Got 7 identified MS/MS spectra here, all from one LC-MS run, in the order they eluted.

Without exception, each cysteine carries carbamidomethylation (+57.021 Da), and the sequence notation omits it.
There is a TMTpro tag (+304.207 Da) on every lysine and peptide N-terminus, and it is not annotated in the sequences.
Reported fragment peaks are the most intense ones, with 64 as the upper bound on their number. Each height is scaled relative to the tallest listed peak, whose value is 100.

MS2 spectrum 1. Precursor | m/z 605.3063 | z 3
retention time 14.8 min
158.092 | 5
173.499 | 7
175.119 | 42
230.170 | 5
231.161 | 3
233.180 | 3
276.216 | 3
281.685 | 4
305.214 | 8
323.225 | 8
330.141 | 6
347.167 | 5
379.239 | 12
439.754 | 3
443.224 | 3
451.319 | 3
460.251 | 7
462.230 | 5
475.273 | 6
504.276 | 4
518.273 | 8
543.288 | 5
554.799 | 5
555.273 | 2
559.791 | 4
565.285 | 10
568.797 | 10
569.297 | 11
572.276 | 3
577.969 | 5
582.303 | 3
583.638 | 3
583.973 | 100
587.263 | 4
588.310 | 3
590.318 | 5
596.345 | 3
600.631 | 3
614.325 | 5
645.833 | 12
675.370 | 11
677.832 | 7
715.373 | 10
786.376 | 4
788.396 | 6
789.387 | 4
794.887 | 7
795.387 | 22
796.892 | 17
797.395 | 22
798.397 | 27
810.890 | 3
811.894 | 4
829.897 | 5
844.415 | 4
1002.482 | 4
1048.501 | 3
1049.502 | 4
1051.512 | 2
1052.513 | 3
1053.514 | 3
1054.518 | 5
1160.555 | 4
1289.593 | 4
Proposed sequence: REGTGTETAM[Oxidation]IGDR 0.90
Fragment annotation:
158.092 | 5 = y1-NH3
173.499 | 7 = ?
175.119 | 42 = y1
230.170 | 5 = ?
231.161 | 3 = b1(2+)
233.180 | 3 = ?
276.216 | 3 = ?
281.685 | 4 = ?
305.214 | 8 = whole tag
323.225 | 8 = ?
330.141 | 6 = y3-NH3
347.167 | 5 = y3
379.239 | 12 = ?
439.754 | 3 = ?
443.224 | 3 = y4-NH3
451.319 | 3 = ?
460.251 | 7 = y4
462.230 | 5 = ?
475.273 | 6 = ?
504.276 | 4 = ?
518.273 | 8 = b7(2+)
543.288 | 5 = y5-CH4SO
554.799 | 5 = ?
555.273 | 2 = ?
559.791 | 4 = b8-H2O(2+)
565.285 | 10 = ?
568.797 | 10 = b8(2+)
569.297 | 11 = b8(2+) M+1
572.276 | 3 = ?
577.969 | 5 = ?
582.303 | 3 = ?
583.638 | 3 = ?
583.973 | 100 = prec-CH4SO(3+)
587.263 | 4 = ?
588.310 | 3 = ?
590.318 | 5 = ?
596.345 | 3 = ?
600.631 | 3 = ?
614.325 | 5 = y6-CH4SO
645.833 | 12 = ?
675.370 | 11 = ?
677.832 | 7 = b10(2+)
715.373 | 10 = y7-CH4SO
786.376 | 4 = ?
788.396 | 6 = ?
789.387 | 4 = ?
794.887 | 7 = ?
795.387 | 22 = ?
796.892 | 17 = ?
797.395 | 22 = ?
798.397 | 27 = ?
810.890 | 3 = ?
811.894 | 4 = ?
829.897 | 5 = ?
844.415 | 4 = y8-CH4SO
1002.482 | 4 = y10-CH4SO
1048.501 | 3 = ?
1049.502 | 4 = ?
1051.512 | 2 = ?
1052.513 | 3 = ?
1053.514 | 3 = ?
1054.518 | 5 = ?
1160.555 | 4 = y12-CH4SO
1289.593 | 4 = y13-CH4SO

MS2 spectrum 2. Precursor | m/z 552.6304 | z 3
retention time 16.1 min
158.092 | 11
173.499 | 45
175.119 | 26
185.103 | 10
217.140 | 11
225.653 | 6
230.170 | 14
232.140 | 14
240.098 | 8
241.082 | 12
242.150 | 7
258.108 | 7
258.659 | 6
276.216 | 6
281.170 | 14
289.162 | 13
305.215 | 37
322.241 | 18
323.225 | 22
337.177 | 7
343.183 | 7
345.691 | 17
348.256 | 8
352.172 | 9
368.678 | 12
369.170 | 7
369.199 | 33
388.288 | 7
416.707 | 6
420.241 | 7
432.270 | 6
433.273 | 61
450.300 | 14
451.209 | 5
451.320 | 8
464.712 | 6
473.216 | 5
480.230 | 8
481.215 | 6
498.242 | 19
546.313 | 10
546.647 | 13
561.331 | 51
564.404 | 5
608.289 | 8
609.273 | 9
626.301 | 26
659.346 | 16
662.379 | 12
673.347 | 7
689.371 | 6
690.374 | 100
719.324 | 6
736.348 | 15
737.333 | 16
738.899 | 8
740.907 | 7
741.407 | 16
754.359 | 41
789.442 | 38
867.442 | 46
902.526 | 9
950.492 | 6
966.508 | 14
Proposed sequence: QQEVLQQEHGR 0.99
Fragment annotation:
158.092 | 11 = y1-NH3
173.499 | 45 = ?
175.119 | 26 = y1
185.103 | 10 = y3(2+)
217.140 | 11 = ?
225.653 | 6 = ?
230.170 | 14 = ?
232.140 | 14 = y2
240.098 | 8 = internal QE-H2O
241.082 | 12 = ?
242.150 | 7 = internal LQ
258.108 | 7 = internal QE
258.659 | 6 = ?
276.216 | 6 = ?
281.170 | 14 = ?
289.162 | 13 = ?
305.215 | 37 = whole tag
322.241 | 18 = ?
323.225 | 22 = ?
337.177 | 7 = ?
343.183 | 7 = ?
345.691 | 17 = ?
348.256 | 8 = ?
352.172 | 9 = y3-NH3
368.678 | 12 = y6-H2O(2+)
369.170 | 7 = y6-NH3(2+)
369.199 | 33 = y3
388.288 | 7 = ?
416.707 | 6 = ?
420.241 | 7 = ?
432.270 | 6 = ?
433.273 | 61 = b1
450.300 | 14 = ?
451.209 | 5 = ?
451.320 | 8 = ?
464.712 | 6 = ?
473.216 | 5 = ?
480.230 | 8 = y4-H2O
481.215 | 6 = y4-NH3
498.242 | 19 = y4
546.313 | 10 = ?
546.647 | 13 = ?
561.331 | 51 = b2
564.404 | 5 = ?
608.289 | 8 = y5-H2O
609.273 | 9 = y5-NH3
626.301 | 26 = y5
659.346 | 16 = ?
662.379 | 12 = a3
673.347 | 7 = b3-NH3
689.371 | 6 = ?
690.374 | 100 = b3
719.324 | 6 = ?
736.348 | 15 = y6-H2O
737.333 | 16 = y6-NH3
738.899 | 8 = ?
740.907 | 7 = ?
741.407 | 16 = ?
754.359 | 41 = y6
789.442 | 38 = b4
867.442 | 46 = y7
902.526 | 9 = b5
950.492 | 6 = ?
966.508 | 14 = y8

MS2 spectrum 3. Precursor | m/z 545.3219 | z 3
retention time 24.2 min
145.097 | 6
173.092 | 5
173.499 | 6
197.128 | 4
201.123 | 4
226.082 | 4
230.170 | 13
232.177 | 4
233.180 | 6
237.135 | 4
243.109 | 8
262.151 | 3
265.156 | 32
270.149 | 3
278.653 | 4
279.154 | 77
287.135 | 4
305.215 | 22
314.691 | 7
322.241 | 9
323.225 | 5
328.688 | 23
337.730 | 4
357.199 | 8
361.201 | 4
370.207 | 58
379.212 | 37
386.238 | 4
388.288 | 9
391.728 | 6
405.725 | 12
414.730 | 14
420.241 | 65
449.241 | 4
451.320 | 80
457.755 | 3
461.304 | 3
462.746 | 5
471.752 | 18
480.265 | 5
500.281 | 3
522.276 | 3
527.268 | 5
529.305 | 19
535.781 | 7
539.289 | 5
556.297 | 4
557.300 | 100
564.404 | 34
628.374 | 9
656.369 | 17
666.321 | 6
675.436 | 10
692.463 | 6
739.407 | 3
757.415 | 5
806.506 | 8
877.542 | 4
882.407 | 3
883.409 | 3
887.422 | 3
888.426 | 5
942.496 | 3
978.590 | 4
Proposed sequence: DHVTANQLK 0.99
Fragment annotation:
145.097 | 6 = internal TA-CO
173.092 | 5 = internal TA
173.499 | 6 = ?
197.128 | 4 = ?
201.123 | 4 = internal VT
226.082 | 4 = ?
230.170 | 13 = ?
232.177 | 4 = ?
233.180 | 6 = ?
237.135 | 4 = internal HV
243.109 | 8 = internal NQ
262.151 | 3 = ?
265.156 | 32 = ?
270.149 | 3 = b2-H2O(2+)
278.653 | 4 = ?
279.154 | 77 = b2(2+)
287.135 | 4 = internal TAN
305.215 | 22 = whole tag
314.691 | 7 = ?
322.241 | 9 = ?
323.225 | 5 = ?
328.688 | 23 = b3(2+)
337.730 | 4 = ?
357.199 | 8 = ?
361.201 | 4 = ?
370.207 | 58 = b4-H2O(2+)
379.212 | 37 = b4(2+)
386.238 | 4 = ?
388.288 | 9 = ?
391.728 | 6 = ?
405.725 | 12 = b5-H2O(2+)
414.730 | 14 = b5(2+)
420.241 | 65 = b1
449.241 | 4 = ?
451.320 | 80 = y1
457.755 | 3 = ?
461.304 | 3 = ?
462.746 | 5 = b6-H2O(2+)
471.752 | 18 = b6(2+)
480.265 | 5 = ?
500.281 | 3 = ?
522.276 | 3 = ?
527.268 | 5 = b7-NH3(2+)
529.305 | 19 = a2
535.781 | 7 = b7(2+)
539.289 | 5 = b2-H2O
556.297 | 4 = ?
557.300 | 100 = b2
564.404 | 34 = y2
628.374 | 9 = a3
656.369 | 17 = b3
666.321 | 6 = ?
675.436 | 10 = y3-NH3
692.463 | 6 = y3
739.407 | 3 = b4-H2O
757.415 | 5 = b4
806.506 | 8 = y4
877.542 | 4 = y5
882.407 | 3 = ?
883.409 | 3 = ?
887.422 | 3 = ?
888.426 | 5 = ?
942.496 | 3 = b6
978.590 | 4 = y6

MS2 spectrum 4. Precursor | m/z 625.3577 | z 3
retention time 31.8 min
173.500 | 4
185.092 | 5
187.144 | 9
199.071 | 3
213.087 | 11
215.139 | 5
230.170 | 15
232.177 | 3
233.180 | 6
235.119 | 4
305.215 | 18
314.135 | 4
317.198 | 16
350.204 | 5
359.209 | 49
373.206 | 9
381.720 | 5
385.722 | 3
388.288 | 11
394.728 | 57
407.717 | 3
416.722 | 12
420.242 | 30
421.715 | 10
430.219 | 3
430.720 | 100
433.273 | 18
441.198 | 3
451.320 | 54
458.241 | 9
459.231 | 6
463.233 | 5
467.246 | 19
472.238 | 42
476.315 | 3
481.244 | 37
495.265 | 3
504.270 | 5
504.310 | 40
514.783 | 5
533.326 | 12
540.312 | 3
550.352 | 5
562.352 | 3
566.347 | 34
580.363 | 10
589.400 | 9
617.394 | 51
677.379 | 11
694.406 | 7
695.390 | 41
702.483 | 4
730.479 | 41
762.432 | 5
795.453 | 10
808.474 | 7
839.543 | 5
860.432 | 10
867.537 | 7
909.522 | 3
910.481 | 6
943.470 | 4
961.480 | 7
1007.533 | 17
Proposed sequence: QAILHPDTNEK 0.99
Fragment annotation:
173.500 | 4 = ?
185.092 | 5 = ?
187.144 | 9 = ?
199.071 | 3 = ?
213.087 | 11 = ?
215.139 | 5 = ?
230.170 | 15 = ?
232.177 | 3 = ?
233.180 | 6 = ?
235.119 | 4 = ?
305.215 | 18 = whole tag
314.135 | 4 = internal PDT
317.198 | 16 = ?
350.204 | 5 = ?
359.209 | 49 = ?
373.206 | 9 = ?
381.720 | 5 = ?
385.722 | 3 = ?
388.288 | 11 = ?
394.728 | 57 = ?
407.717 | 3 = ?
416.722 | 12 = ?
420.242 | 30 = ?
421.715 | 10 = ?
430.219 | 3 = ?
430.720 | 100 = ?
433.273 | 18 = b1
441.198 | 3 = ?
451.320 | 54 = y1
458.241 | 9 = ?
459.231 | 6 = ?
463.233 | 5 = internal LHPD
467.246 | 19 = ?
472.238 | 42 = ?
476.315 | 3 = a2
481.244 | 37 = ?
495.265 | 3 = y6-H2O(2+)
504.270 | 5 = y6(2+)
504.310 | 40 = b2
514.783 | 5 = ?
533.326 | 12 = ?
540.312 | 3 = b7(2+)
550.352 | 5 = ?
562.352 | 3 = y2-H2O
566.347 | 34 = ?
580.363 | 10 = y2
589.400 | 9 = a3
617.394 | 51 = b3
677.379 | 11 = y3-NH3
694.406 | 7 = y3
695.390 | 41 = ?
702.483 | 4 = a4
730.479 | 41 = b4
762.432 | 5 = ?
795.453 | 10 = y4
808.474 | 7 = ?
839.543 | 5 = a5
860.432 | 10 = ?
867.537 | 7 = b5
909.522 | 3 = ?
910.481 | 6 = y5
943.470 | 4 = ?
961.480 | 7 = ?
1007.533 | 17 = y6

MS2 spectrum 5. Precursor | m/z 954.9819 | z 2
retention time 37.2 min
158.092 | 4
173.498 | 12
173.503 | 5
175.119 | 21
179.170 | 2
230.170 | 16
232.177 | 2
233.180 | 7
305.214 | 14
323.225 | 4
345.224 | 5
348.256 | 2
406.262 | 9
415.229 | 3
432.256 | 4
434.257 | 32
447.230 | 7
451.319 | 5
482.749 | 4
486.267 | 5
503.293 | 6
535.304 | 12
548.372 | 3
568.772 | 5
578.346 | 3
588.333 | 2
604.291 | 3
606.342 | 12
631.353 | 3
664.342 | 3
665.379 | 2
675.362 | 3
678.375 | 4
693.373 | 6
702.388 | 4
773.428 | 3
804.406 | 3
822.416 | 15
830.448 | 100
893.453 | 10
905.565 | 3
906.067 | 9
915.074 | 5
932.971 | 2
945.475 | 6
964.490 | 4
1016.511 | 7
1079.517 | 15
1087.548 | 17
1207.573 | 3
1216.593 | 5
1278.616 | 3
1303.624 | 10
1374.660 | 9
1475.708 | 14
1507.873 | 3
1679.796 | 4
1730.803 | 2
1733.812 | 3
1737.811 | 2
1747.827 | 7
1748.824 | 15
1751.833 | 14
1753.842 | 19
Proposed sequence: ETASEAADGAAQASGLR 0.99
Fragment annotation:
158.092 | 4 = y1-NH3
173.498 | 12 = ?
173.503 | 5 = ?
175.119 | 21 = y1
179.170 | 2 = ?
230.170 | 16 = ?
232.177 | 2 = ?
233.180 | 7 = ?
305.214 | 14 = whole tag
323.225 | 4 = ?
345.224 | 5 = y3
348.256 | 2 = ?
406.262 | 9 = a1
415.229 | 3 = y4-NH3
432.256 | 4 = y4
434.257 | 32 = b1
447.230 | 7 = ?
451.319 | 5 = ?
482.749 | 4 = ?
486.267 | 5 = y5-NH3
503.293 | 6 = y5
535.304 | 12 = b2
548.372 | 3 = ?
568.772 | 5 = ?
578.346 | 3 = a3
588.333 | 2 = b3-H2O
604.291 | 3 = ?
606.342 | 12 = b3
631.353 | 3 = y6
664.342 | 3 = ?
665.379 | 2 = a4
675.362 | 3 = b4-H2O
678.375 | 4 = ?
693.373 | 6 = b4
702.388 | 4 = y7
773.428 | 3 = y8
804.406 | 3 = b5-H2O
822.416 | 15 = b5
830.448 | 100 = y9
893.453 | 10 = b6
905.565 | 3 = ?
906.067 | 9 = ?
915.074 | 5 = ?
932.971 | 2 = ?
945.475 | 6 = y10
964.490 | 4 = b7
1016.511 | 7 = y11
1079.517 | 15 = b8
1087.548 | 17 = y12
1207.573 | 3 = b10
1216.593 | 5 = y13
1278.616 | 3 = b11
1303.624 | 10 = y14
1374.660 | 9 = y15
1475.708 | 14 = y16
1507.873 | 3 = ?
1679.796 | 4 = ?
1730.803 | 2 = ?
1733.812 | 3 = ?
1737.811 | 2 = ?
1747.827 | 7 = ?
1748.824 | 15 = ?
1751.833 | 14 = ?
1753.842 | 19 = ?

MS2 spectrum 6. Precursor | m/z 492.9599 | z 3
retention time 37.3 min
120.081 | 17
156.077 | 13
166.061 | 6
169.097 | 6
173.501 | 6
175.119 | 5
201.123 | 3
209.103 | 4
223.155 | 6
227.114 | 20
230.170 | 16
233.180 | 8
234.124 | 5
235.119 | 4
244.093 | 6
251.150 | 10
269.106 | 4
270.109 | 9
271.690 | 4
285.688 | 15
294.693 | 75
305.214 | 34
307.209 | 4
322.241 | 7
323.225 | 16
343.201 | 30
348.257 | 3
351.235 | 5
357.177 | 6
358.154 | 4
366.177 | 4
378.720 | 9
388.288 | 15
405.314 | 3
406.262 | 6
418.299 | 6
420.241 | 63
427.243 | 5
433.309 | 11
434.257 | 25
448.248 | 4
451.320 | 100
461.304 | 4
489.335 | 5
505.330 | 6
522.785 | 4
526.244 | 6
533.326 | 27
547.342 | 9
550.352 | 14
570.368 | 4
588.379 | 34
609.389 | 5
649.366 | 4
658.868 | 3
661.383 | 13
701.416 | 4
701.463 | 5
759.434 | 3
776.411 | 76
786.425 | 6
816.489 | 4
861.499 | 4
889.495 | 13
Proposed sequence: DLQDLHK 0.99
Fragment annotation:
120.081 | 17 = ?
156.077 | 13 = ?
166.061 | 6 = ?
169.097 | 6 = ?
173.501 | 6 = ?
175.119 | 5 = ?
201.123 | 3 = ?
209.103 | 4 = ?
223.155 | 6 = internal LH-CO
227.114 | 20 = ?
230.170 | 16 = ?
233.180 | 8 = ?
234.124 | 5 = ?
235.119 | 4 = ?
244.093 | 6 = internal QD
251.150 | 10 = internal LH
269.106 | 4 = ?
270.109 | 9 = ?
271.690 | 4 = ?
285.688 | 15 = ?
294.693 | 75 = y2(2+)
305.214 | 34 = whole tag
307.209 | 4 = ?
322.241 | 7 = ?
323.225 | 16 = ?
343.201 | 30 = ?
348.257 | 3 = ?
351.235 | 5 = y3(2+)
357.177 | 6 = internal LQD
358.154 | 4 = ?
366.177 | 4 = internal DLH
378.720 | 9 = ?
388.288 | 15 = ?
405.314 | 3 = ?
406.262 | 6 = ?
418.299 | 6 = ?
420.241 | 63 = b1
427.243 | 5 = ?
433.309 | 11 = y1-H2O
434.257 | 25 = ?
448.248 | 4 = ?
451.320 | 100 = y1
461.304 | 4 = ?
489.335 | 5 = ?
505.330 | 6 = a2
522.785 | 4 = ?
526.244 | 6 = ?
533.326 | 27 = b2
547.342 | 9 = ?
550.352 | 14 = ?
570.368 | 4 = y2-H2O
588.379 | 34 = y2
609.389 | 5 = ?
649.366 | 4 = ?
658.868 | 3 = ?
661.383 | 13 = b3
701.416 | 4 = ?
701.463 | 5 = y3
759.434 | 3 = ?
776.411 | 76 = b4
786.425 | 6 = ?
816.489 | 4 = y4
861.499 | 4 = a5
889.495 | 13 = b5

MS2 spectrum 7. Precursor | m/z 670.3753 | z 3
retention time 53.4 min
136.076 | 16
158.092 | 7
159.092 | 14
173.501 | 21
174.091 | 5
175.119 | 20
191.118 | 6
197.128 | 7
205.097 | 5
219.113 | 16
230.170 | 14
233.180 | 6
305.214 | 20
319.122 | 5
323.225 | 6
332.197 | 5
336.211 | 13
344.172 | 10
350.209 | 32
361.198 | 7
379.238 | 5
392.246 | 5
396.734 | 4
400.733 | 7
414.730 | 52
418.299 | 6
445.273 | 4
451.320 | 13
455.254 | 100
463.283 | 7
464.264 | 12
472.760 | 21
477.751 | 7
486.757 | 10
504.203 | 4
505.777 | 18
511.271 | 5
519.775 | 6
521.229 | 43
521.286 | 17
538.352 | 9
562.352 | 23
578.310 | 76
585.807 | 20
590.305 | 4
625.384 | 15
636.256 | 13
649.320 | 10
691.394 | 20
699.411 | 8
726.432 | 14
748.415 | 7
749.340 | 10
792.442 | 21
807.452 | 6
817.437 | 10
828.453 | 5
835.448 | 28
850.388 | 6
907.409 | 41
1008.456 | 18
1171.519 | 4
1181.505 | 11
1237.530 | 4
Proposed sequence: SLGHEVNELTSSK 0.99
Fragment annotation:
136.076 | 16 = ?
158.092 | 7 = ?
159.092 | 14 = ?
173.501 | 21 = ?
174.091 | 5 = ?
175.119 | 20 = ?
191.118 | 6 = ?
197.128 | 7 = ?
205.097 | 5 = ?
219.113 | 16 = ?
230.170 | 14 = ?
233.180 | 6 = ?
305.214 | 20 = whole tag
319.122 | 5 = ?
323.225 | 6 = ?
332.197 | 5 = ?
336.211 | 13 = ?
344.172 | 10 = ?
350.209 | 32 = b4(2+)
361.198 | 7 = ?
379.238 | 5 = ?
392.246 | 5 = b1
396.734 | 4 = ?
400.733 | 7 = ?
414.730 | 52 = b5(2+)
418.299 | 6 = ?
445.273 | 4 = ?
451.320 | 13 = y1
455.254 | 100 = ?
463.283 | 7 = ?
464.264 | 12 = b6(2+)
472.760 | 21 = ?
477.751 | 7 = ?
486.757 | 10 = ?
504.203 | 4 = ?
505.777 | 18 = ?
511.271 | 5 = ?
519.775 | 6 = ?
521.229 | 43 = ?
521.286 | 17 = b7(2+)
538.352 | 9 = y2
562.352 | 23 = b3
578.310 | 76 = ?
585.807 | 20 = b8(2+)
590.305 | 4 = ?
625.384 | 15 = y3
636.256 | 13 = ?
649.320 | 10 = ?
691.394 | 20 = ?
699.411 | 8 = b4
726.432 | 14 = y4
748.415 | 7 = ?
749.340 | 10 = ?
792.442 | 21 = ?
807.452 | 6 = ?
817.437 | 10 = ?
828.453 | 5 = b5
835.448 | 28 = ?
850.388 | 6 = ?
907.409 | 41 = ?
1008.456 | 18 = ?
1171.519 | 4 = ?
1181.505 | 11 = ?
1237.530 | 4 = ?

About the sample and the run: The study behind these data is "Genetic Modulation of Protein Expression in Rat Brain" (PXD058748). Material from Rattus norvegicus was analysed. Protease for the digest: trypsin. Fragmentation: HCD; instrument: Orbitrap Fusion.